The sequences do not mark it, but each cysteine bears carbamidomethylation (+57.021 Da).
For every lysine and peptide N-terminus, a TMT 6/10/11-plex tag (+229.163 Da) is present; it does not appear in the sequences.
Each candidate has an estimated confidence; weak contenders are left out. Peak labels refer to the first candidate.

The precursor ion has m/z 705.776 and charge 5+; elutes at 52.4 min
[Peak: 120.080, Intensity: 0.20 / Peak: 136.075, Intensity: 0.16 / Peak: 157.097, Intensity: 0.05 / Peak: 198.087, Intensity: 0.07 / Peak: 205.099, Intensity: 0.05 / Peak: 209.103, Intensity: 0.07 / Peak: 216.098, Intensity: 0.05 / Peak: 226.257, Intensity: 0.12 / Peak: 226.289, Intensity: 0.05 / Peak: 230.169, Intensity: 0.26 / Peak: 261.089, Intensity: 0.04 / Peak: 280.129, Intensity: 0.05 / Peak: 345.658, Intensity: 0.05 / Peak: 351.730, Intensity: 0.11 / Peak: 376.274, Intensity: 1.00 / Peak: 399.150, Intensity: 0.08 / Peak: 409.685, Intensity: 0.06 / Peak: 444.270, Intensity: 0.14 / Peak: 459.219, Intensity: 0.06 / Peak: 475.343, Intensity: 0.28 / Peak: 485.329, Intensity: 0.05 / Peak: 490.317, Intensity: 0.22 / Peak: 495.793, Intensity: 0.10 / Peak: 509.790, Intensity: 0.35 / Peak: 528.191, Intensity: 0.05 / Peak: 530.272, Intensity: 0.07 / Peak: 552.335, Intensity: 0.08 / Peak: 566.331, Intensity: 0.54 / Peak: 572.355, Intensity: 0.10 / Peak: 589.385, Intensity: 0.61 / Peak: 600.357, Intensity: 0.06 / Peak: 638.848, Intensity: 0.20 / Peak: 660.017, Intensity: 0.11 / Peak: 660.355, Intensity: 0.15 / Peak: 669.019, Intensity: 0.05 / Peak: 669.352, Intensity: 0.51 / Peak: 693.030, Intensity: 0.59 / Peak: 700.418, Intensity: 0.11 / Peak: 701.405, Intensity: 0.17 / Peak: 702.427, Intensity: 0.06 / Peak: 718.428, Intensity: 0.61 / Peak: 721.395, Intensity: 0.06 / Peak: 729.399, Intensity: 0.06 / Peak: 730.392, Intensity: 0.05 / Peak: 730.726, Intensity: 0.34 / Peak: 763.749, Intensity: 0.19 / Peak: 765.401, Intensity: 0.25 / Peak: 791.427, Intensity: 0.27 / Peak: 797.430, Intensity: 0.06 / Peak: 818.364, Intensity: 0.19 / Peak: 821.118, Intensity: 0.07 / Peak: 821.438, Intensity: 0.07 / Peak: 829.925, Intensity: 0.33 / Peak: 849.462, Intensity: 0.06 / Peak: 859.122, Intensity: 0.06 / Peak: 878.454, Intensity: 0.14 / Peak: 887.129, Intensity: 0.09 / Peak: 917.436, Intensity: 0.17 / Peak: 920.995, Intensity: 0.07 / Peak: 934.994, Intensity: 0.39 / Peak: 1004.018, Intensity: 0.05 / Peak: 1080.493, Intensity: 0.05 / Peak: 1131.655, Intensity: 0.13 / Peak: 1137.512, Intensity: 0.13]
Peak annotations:
y1 376.27
y2 475.34
y3 589.39
y4 718.43
y5 849.46
b2++ 351.73
b4++ 444.27
b5++ 509.79
b6 1131.66
b6++ 566.33
b10++ 765.40
b11++ 829.93
b12++ 878.45
b13++ 934.99
b14+++ 669.35
b15+++ 693.03
b16+++ 730.73
b17+++ 763.75
b18+++ 797.43
b20+++ 859.12
y3-NH3 572.36
y4-H2O 700.42
y4-NH3 701.41
internal NT-H2O 198.09
internal HA 209.10
internal NT 216.10
internal ME 261.09
internal PGED 399.15
internal PGEDE 528.19
tag ion 230.17
First choice: KDGQMLPGEDEPLHALVTANTMENVK [0.99]
Calculated mass: 3523.8623 Da
Share of listed intensity explained: 70%
Bond coverage: 19 of 25
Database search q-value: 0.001
Protein's organism: Homo sapiens

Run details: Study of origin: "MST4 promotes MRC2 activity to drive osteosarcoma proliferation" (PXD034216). The sample was obtained from Homo sapiens. Conditions of this sample: strain: SaOS-2; material: osteosarcoma cells; tmt mix: MST4 overexpression and empty vector control, three replicates each. The sample was digested using trypsin. Data were collected with HCD fragmentation on Orbitrap Fusion.